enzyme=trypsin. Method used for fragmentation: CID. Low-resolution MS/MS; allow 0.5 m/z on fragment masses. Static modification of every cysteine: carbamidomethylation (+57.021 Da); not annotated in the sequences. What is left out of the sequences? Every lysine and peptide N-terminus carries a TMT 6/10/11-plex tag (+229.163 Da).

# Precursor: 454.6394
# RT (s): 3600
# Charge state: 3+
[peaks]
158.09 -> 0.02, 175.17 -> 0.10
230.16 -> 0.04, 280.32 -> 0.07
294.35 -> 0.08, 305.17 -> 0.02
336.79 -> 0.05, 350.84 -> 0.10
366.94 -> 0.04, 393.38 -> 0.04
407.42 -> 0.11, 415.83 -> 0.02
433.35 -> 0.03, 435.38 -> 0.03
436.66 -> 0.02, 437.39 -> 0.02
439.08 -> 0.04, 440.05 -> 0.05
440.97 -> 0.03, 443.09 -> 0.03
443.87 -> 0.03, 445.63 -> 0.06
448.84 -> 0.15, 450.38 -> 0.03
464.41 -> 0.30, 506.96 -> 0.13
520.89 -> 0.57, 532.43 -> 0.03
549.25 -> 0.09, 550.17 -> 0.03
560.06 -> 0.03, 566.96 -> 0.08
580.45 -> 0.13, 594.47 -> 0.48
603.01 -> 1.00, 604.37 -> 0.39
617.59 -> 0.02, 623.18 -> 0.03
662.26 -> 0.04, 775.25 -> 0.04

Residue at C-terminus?
It is arginine (R).

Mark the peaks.
| m/z | ion |
|---|---|
| 175.17 | y1 |
| 435.38 | y3 |
| 549.25 | y4 |
| 662.26 | y5 |
| 350.84 | b2^2 |
| 407.42 | b3^2 |
| 464.41 | b4^2 |
| 520.89 | b5^2 |
| 594.47 | b6^2 |
| 158.09 | y1-17 |
| 305.17 | y2-17 |
| 448.84 | prec-18^3 |
| 550.17 | y4+i |

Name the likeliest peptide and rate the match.
KLINLFR [99%]

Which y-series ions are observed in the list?
y1, y3, y4 and y5.